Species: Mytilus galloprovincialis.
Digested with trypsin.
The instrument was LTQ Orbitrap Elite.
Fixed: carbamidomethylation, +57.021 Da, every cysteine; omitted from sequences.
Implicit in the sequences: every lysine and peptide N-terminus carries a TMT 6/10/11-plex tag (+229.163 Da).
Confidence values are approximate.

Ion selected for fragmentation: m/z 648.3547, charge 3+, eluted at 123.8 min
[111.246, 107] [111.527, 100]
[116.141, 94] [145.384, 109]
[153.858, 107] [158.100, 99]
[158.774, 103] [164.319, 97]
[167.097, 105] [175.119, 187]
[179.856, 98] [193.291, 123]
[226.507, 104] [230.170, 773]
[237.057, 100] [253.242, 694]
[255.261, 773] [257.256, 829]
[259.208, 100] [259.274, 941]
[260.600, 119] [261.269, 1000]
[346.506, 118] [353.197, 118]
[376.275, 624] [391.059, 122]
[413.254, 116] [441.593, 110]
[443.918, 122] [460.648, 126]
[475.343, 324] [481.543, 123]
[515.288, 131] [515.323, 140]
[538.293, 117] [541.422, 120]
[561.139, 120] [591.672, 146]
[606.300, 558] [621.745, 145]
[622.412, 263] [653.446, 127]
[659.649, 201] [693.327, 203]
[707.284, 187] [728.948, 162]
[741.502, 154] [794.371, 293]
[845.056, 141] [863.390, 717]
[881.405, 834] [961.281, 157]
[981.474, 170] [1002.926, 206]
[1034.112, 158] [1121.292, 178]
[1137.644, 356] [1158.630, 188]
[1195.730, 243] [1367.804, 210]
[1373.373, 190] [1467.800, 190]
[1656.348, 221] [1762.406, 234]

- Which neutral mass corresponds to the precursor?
  1942.042 Da, which is the difference m/z − 1.00728 multiplied by 3.

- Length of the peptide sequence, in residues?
  14 residues.

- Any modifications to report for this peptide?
  None to report.

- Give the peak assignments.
  376.275 (y1 +K); 475.343 (y2 +V); 622.412 (y3 +F); 606.300 (b4); 693.327 (b5 +S); 794.371 (b6 +T); 881.405 (b7 +S); 863.390 (b7-H2O); 230.170 (intact tag)

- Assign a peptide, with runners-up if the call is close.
  1) SSSDSTSVVNQFVK (confidence 99%)